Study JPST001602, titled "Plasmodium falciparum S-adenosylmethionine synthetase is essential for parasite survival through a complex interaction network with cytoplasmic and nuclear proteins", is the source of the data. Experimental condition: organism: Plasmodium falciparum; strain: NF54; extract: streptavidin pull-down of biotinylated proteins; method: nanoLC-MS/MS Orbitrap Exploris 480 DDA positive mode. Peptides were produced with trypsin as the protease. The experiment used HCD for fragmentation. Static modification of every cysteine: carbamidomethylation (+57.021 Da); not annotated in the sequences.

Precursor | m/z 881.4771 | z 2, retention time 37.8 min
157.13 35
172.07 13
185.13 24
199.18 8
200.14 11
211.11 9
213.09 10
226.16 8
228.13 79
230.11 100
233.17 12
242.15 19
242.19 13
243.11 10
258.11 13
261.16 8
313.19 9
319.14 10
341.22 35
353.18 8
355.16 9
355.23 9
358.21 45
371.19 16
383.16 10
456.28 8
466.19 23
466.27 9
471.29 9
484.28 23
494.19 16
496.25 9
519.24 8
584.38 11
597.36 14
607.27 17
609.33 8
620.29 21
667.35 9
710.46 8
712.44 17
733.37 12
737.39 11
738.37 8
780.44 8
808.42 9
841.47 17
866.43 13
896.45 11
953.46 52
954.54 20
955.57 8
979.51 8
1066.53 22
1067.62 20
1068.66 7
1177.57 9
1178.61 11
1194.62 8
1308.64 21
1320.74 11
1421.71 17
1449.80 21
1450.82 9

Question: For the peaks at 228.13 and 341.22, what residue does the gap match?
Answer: For a gap of 113.09, the match is leucine or isoleucine (L/I), with residue mass 113.08.

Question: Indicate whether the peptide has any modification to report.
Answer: No, none to report.

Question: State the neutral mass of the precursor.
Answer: That works out to 1760.940 Da: (m/z − 1.00728) × 2.

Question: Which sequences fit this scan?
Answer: {"INLLNQIGYITNEEK": "99%"}

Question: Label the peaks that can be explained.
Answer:
- a2, 200.14
- b2-NH3, 211.11
- b2, 228.13
- b3, 341.22
- y4, 519.24
- y5, 620.29
- y6, 733.37
- y7, 896.45
- y8, 953.46
- y9, 1066.53
- y10-NH3, 1177.57
- y10, 1194.62
- y11, 1308.64
- y12, 1421.71

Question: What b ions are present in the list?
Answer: b2 and b3.

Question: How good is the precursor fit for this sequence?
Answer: Compared with the calculated m/z (881.4727), the error amounts to +5.0 ppm.